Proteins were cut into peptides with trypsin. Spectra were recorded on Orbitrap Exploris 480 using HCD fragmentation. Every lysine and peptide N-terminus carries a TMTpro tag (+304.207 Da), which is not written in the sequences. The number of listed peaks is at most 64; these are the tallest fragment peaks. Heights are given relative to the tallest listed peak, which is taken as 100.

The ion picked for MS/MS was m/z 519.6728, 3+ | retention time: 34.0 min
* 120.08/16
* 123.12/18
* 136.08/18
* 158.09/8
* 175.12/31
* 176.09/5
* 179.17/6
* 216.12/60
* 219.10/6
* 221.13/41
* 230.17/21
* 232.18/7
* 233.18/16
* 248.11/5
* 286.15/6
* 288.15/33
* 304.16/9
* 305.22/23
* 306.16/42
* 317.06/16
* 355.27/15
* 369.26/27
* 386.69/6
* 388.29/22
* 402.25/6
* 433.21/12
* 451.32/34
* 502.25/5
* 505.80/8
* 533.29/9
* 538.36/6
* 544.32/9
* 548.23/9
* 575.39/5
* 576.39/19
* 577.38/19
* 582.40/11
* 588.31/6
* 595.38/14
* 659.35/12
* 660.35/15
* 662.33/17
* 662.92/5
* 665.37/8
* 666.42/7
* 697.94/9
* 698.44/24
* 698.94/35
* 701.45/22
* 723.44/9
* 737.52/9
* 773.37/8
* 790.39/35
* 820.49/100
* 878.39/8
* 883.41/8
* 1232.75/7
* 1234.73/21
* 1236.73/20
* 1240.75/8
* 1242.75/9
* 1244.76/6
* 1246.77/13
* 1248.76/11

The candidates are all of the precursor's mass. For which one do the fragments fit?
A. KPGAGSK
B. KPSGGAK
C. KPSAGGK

Option A: KPGAGSK. Matches (b and y ions) = 8 for A, 5 for B and 5 for C.

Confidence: 0.99
Fragment annotation: 305.22 (intact tag), 369.26 (b1++), 451.32 (y1), 538.36 (y2), 595.38 (y3), 666.42 (y4), 723.44 (y5), 737.52 (b1), 820.49 (y6)